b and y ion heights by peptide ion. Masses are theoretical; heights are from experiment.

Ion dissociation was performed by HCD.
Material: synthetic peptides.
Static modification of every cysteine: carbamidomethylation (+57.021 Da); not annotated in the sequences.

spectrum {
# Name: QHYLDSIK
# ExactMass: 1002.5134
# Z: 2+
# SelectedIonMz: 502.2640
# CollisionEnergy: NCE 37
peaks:
875.462 [3] y7
744.331 [3] b6
738.403 [54] y6
657.299 [1] b5
575.340 [29] y5
542.272 [2] b4
462.256 [28] y4
438.235 [15] y7++
429.188 [9] b3
347.229 [44] y3
266.125 [14] b2
260.197 [19] y2
147.113 [100] y1
}

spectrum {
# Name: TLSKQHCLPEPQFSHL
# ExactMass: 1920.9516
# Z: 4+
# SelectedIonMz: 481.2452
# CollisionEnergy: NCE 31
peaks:
968.498 [32] b8
855.414 [5] b7
728.373 [30] y6
695.383 [10] b6
631.320 [19] y5
614.295 [65] y10++
597.800 [57] b10++
533.279 [22] b9++
503.261 [90] y4
484.753 [100] b8++
428.211 [33] b7++
364.690 [60] y6++
356.193 [61] y3
355.855 [21] b9+++
348.195 [3] b6++
302.171 [4] b3
269.161 [76] y2
252.134 [5] y4++
215.139 [54] b2
132.102 [12] y1
}